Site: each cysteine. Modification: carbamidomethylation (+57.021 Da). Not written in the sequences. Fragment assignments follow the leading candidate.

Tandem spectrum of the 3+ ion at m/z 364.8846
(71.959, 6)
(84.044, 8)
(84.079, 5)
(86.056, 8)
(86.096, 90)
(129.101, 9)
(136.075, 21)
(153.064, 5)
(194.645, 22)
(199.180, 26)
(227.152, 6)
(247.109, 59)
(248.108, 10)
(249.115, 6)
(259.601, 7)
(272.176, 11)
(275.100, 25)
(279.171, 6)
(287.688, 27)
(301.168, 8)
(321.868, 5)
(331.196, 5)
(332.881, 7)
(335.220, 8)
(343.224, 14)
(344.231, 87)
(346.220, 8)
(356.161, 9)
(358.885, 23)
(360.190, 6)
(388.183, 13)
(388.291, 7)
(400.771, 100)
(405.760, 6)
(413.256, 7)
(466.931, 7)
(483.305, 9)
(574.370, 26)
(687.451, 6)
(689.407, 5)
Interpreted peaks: 388.29 -> y3 | 574.37 -> y4 | 287.69 -> y4²⁺ | 687.45 -> y5 | 344.23 -> y5²⁺ | 400.77 -> y6²⁺ | 129.10 -> y1-H2O | 279.17 -> y4-NH3²⁺ | 275.10 -> b2-H2O | 388.18 -> b3-H2O | 358.89 -> parent-H2O³⁺ | 413.26 -> internal-LLW | 84.04 -> imm(E-H2O) | 86.10 -> imm(L/I) | 136.08 -> imm(Y)
Best hit: EYLLWLKK
Estimated confidence: 90%
Chemical formula: C55H85N11O12; Error: -5.4 ppm; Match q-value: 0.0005; Source protein: Mitochondrial glycoprotein (L484_009891, W9S1Z5); Location: 244-251; Measured neutral mass: 1091.632 Da; Order taken from the database: E1-Y2, L6-K8

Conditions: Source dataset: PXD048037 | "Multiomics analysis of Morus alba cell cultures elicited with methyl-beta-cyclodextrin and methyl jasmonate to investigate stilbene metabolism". Sample organism: Morus alba. Experimental condition: material: suspension culture cells; extract: total protein, phenol extraction, tryptic digest; treatment: control (unelicited); time: 72 h. Protein digestion was performed with trypsin. Acquisition details: instrument 6550 iFunnel Q-TOF LC/MS, fragmentation CID.